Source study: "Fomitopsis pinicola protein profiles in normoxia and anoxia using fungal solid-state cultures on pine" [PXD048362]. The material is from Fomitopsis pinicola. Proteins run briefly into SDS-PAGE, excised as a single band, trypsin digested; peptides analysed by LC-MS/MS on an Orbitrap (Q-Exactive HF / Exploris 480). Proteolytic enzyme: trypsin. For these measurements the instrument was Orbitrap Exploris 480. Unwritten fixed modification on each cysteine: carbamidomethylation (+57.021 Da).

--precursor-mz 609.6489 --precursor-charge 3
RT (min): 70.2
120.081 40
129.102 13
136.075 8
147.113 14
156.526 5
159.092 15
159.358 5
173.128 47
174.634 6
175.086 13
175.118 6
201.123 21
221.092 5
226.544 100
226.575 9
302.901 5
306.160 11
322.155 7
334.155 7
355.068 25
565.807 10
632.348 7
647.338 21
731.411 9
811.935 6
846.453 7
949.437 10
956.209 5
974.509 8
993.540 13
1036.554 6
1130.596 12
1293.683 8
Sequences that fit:
1) SLFWYGVQDVKEVEK, good
Modifications: none
Molecular formula: C86H127N19O25
Intensity explained: 51%
Cleavages seen: 6 of 14
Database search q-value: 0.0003
Precursor neutral mass: 1825.925 Da
Stretches of unproven order: S1-L2, F3-W4, G6-V7, D9-E14
Matched peaks: 120.08 immonium F; 129.10 y1-H2O; 136.08 immonium Y; 147.11 y1; 159.09 immonium W; 173.13 a2; 201.12 b2; 221.09 internal YG; 306.16 internal FW-CO; 334.16 internal FW; 565.81 y10(2+); 647.34 y11(2+); 846.45 y7; 974.51 y8; 1130.60 y10; 1293.68 y11